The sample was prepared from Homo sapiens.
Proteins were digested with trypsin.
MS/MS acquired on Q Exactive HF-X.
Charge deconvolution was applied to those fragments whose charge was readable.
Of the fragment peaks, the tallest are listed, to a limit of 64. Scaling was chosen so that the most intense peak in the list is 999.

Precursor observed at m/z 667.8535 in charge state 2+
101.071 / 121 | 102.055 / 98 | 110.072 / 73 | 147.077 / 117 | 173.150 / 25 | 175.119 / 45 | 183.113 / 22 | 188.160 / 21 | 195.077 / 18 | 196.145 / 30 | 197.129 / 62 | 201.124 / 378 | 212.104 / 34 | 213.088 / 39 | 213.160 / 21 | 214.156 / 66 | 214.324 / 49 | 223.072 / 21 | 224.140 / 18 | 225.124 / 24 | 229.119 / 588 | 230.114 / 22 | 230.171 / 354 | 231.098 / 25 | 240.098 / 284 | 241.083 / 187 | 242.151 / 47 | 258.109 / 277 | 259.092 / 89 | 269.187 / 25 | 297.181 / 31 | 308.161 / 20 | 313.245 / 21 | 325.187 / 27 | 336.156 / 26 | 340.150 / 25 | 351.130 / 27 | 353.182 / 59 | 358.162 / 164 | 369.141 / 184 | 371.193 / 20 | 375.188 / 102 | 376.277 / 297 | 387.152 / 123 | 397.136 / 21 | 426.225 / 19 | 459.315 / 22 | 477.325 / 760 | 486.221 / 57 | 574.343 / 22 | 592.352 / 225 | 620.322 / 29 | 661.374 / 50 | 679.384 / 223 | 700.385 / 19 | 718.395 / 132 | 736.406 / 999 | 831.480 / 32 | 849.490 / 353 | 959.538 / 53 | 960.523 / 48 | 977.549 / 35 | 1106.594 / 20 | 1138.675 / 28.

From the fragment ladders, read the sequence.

The precursor m/z of 667.8535 at charge 2+ translates to a neutral mass of 1333.692 Da.

Start at 19.018 (water plus a proton) and follow the y series from the C-terminus:
y1 376.277: +357.259 = K(+229.16)
y2 477.325: +101.048 = T
y3 592.352: +115.027 = D
y4 679.384: +87.032 = S
y5 736.406: +57.022 = G
y6 849.490: +113.084 = L/I
y7 977.549: +128.059 = Q
y8 1106.594: +129.045 = E
What remains between the final y ion and the whole peptide (MH+)? 228.11 = perhaps D + L/I, or E + V, or M + P, or N + N (order unknown)

b fragments, read from the N-terminus, starting with one proton (1.007):
b2 229.119: +228.112 = perhaps D + L/I, or E + V, or M + P (order unknown)
b3 358.162: +129.043 = E
b4 486.221: +128.059 = Q

That gives [228.112 Da]EQLGSDTK[+229.1629]; these steps do not settle the rest. I and L are not distinguished.

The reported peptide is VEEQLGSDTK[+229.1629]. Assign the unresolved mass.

228.112 Da is VE, whose residues add up to 228.111.
Total: 1333.693 Da calculated, 1333.692 Da from the precursor.

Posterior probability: 99%
Annotated peaks:
376.277  y1
477.325  y2
592.352  y3
679.384  y4
736.406  y5
849.490  y6
977.549  y7
1106.594  y8
229.119  b2
358.162  b3
486.221  b4
459.315  y2-H2O
574.343  y3-H2O
661.374  y4-H2O
718.395  y5-H2O
831.480  y6-H2O
959.538  y7-H2O
960.523  y7-NH3
340.150  b3-H2O
201.124  a2
214.156  int QL-CO
230.114  int EQ-CO
231.098  int EE-CO
240.098  int EQ-H2O
241.083  int EE-H2O
242.151  int QL
258.109  int EQ
259.092  int EE
353.182  int EQL-H2O
369.141  int EEQ-H2O
371.193  int EQL
387.152  int EEQ
101.071  imm(Q)
102.055  imm(E)
230.171  cleaved tag